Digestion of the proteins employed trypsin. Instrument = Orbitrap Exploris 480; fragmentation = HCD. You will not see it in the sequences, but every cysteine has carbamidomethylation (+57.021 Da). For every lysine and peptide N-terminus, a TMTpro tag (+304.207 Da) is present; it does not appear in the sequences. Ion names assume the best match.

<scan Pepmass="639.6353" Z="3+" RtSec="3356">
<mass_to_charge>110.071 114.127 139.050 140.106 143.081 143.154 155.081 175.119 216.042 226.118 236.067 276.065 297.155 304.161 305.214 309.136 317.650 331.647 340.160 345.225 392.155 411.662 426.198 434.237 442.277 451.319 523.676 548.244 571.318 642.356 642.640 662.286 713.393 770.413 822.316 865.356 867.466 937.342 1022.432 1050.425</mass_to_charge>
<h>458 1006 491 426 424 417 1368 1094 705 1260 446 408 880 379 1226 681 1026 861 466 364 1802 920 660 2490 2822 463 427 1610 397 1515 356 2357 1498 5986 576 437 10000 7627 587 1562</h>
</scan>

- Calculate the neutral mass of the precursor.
  Using (m/z − 1.00728) × 3, the mass is 1915.884 Da.

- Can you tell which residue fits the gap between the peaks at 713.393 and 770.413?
  The observed gap, 57.020, agrees with the residue mass of glycine (G), 57.021.

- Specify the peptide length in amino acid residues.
  The peptide has 14 residues.

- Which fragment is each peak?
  {"y1": 175.119, "y3": 345.225, "y4": 442.277, "y5": 571.318, "y6": 642.356, "y7": 713.393, "y8": 770.413, "y9": 867.466, "y9^2": 434.237, "b1": 548.244, "b2": 662.286, "b3": 822.316, "b4": 937.342, "b5": 1050.425, "a5": 1022.432, "internal AA": 143.081, "internal PG": 155.081, "internal PGA": 226.118, "internal CD": 276.065, "internal PGAA": 297.155, "internal PGAAE": 426.198, "immonium Y(ph)": 216.042, "cleaved tag": 305.214}

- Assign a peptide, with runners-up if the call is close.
  Y[+79.9663]NCDIPGAAEPVAR
Match confidence: secure, 99%

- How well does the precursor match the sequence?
  The calculated m/z comes out at 639.6347, for an error of +0.9 ppm.

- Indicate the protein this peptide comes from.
  Enhancer of filamentation 1 (NEDD9, Q14511), residues 279 to 292.

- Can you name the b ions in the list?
  b1, b2, b3, b4 and b5.